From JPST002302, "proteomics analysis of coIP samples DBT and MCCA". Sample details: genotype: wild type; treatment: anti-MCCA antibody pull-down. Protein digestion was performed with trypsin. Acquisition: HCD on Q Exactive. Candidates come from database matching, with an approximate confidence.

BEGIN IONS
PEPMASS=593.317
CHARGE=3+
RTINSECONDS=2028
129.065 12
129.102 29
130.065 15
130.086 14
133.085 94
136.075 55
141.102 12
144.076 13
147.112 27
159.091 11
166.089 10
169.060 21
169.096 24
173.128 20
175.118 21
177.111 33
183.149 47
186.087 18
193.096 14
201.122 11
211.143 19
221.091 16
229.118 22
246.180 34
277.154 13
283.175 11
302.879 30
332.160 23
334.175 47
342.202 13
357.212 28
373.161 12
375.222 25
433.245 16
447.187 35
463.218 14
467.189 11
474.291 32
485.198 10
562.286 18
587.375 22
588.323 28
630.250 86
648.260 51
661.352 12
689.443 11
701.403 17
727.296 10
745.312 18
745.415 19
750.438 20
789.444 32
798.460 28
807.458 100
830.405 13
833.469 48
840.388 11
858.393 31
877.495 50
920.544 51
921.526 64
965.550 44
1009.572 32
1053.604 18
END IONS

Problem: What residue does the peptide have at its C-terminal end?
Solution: Lysine, K.

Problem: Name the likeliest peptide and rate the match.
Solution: {"PAYDGGSPIIGYLVEVK": "99%"}

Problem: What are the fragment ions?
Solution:
129.102,y1-H2O
130.086,y1-NH3
136.075,imm Y
141.102,a2
147.112,y1
169.096,b2
183.149,PI-CO internal
193.096,GY-CO internal
201.122,VE-CO internal
211.143,PI internal
221.091,GY internal
229.118,VE internal
246.180,y2
277.154,YL internal
332.160,b3
334.175,IGY internal
342.202,LVE internal
357.212,y3-H2O
375.222,y3
433.245,GYLV internal
447.187,b4
474.291,y4
587.375,y5
630.250,b7-H2O
648.260,b7
727.296,b8-H2O
745.312,b8
750.438,y6
789.444,y7-H2O
807.458,y7
830.405,a9
840.388,b9-H2O
858.393,b9
920.544,y8

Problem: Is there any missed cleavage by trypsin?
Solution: Zero.